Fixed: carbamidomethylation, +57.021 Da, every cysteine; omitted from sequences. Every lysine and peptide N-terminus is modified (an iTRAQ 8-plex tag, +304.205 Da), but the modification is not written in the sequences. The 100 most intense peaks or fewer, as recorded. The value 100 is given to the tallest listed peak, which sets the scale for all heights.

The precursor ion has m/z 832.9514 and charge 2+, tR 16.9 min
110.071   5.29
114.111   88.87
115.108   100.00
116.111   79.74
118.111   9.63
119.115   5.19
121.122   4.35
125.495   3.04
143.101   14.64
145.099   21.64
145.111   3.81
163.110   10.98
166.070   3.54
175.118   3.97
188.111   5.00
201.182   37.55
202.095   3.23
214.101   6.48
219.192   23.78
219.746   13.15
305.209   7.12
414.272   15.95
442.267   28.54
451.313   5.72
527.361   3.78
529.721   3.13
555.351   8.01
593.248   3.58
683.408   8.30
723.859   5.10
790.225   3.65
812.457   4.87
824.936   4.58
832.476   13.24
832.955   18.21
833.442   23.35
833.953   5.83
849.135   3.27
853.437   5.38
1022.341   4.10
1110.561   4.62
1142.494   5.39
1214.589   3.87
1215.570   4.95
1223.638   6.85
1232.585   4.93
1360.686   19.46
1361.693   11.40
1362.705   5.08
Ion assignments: 115.108 (tag reporter), 114.111 (tag reporter), 116.111 (tag reporter), 442.267 (b1), 414.272 (a1), 118.111 (tag reporter), 683.408 (b3), 555.351 (b2), 305.209 (intact tag), 1223.638 (y7), 451.313 (y1), 853.437 (y4), 110.071 (Imm-H), 119.115 (tag reporter), 812.457 (b4), 1110.561 (y6), 121.122 (tag reporter), 1214.589 (b7), 527.361 (a2)
Best match: HLQECNQK
Posterior probability: 95%
Mods: only the fixed ones
Molecular formula: C56[13C]14H117N21[15N]2O21S
Theoretical neutral mass: 1663.8925 Da
Precursor mass error: -2.6 ppm
Bond coverage: 5 of 7
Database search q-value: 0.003
Protein: Myosin heavy chain type 1 (MYH1, K4Q111)
Position in protein: 997-1004
Observed mass: 1663.888 Da
Order not shown by the fragments: C5-Q7

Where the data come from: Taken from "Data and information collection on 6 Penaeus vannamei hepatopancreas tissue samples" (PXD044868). The sample analysed here came from Penaeus vannamei. Conditions of this sample: material: hepatopancreas; treatment: white spot syndrome virus infection; time: 12 h post infection. The protease used was trypsin. The instrument was Q Exactive HF.